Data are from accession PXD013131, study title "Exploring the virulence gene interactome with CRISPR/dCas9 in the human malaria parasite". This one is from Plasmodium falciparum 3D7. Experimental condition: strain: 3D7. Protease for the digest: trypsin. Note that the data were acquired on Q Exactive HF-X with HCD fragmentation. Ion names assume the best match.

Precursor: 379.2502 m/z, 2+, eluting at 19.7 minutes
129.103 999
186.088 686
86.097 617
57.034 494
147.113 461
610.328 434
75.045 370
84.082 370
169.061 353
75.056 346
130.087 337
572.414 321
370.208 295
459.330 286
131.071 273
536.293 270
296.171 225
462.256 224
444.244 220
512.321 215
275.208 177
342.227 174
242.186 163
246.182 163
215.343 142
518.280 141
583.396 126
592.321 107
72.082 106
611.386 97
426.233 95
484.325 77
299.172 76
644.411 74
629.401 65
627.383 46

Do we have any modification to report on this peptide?
Negative.

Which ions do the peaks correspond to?
147.113 [y1 +K], 275.208 [y2 +K], 459.330 [y4 +AL], 572.414 [y5 +L], 186.088 [b2 +GQ], 299.172 [b3 +L], 370.208 [b4 +A], 611.386 [b6 +LK], 129.103 [y1-H2O], 130.087 [y1-NH3], 342.227 [y6-NH3 2+], 169.061 [b2-NH3], 583.396 [a6], 242.186 [int(LK)], 84.082 [immonium K-NH3], 86.097 [immonium L/I]

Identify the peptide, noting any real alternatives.
1) GQLALKK	confident, 98%

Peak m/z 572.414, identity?
Identity of m/z 572.414: y5 - the last 5 residues (LALKK), charge 1+.

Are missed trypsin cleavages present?
n = 1; after K6.

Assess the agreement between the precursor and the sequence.
Using the theoretical m/z of 379.2502, one obtains an error of +0.1 ppm.